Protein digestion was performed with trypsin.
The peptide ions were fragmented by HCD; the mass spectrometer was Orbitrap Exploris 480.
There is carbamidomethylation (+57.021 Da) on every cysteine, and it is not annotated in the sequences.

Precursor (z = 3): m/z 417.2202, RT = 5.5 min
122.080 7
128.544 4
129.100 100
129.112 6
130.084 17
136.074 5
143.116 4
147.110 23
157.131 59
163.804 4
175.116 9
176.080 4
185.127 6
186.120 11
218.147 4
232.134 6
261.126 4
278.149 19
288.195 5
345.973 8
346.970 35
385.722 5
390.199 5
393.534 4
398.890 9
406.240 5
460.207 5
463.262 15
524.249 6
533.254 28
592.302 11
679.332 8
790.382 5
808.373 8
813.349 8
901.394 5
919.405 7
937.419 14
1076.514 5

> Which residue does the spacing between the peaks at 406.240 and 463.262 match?
The step is 57.022; glycine (G) has residue mass 57.021 and matches it.

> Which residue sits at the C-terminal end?
The residue is lysine (K).

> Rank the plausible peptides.
AIKEESEGKMK (confidence 99%)

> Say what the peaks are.
129.100 = y1-H2O | 157.131 = a2 | 533.254 = y9^2+ | 147.110 = y1 | 278.149 = y2 | 130.084 = y1-NH3 | 463.262 = y4 | 937.419 = y8 | 592.302 = y5 | 186.120 = int GK | 679.332 = y6 | 808.373 = y7 | 919.405 = y8-H2O | 185.127 = b2 | 232.134 = y4^2+ | 524.249 = y9-H2O^2+ | 460.207 = y8-H2O^2+ | 406.240 = y3 | 393.534 = y10^3+ | 261.126 = y2-NH3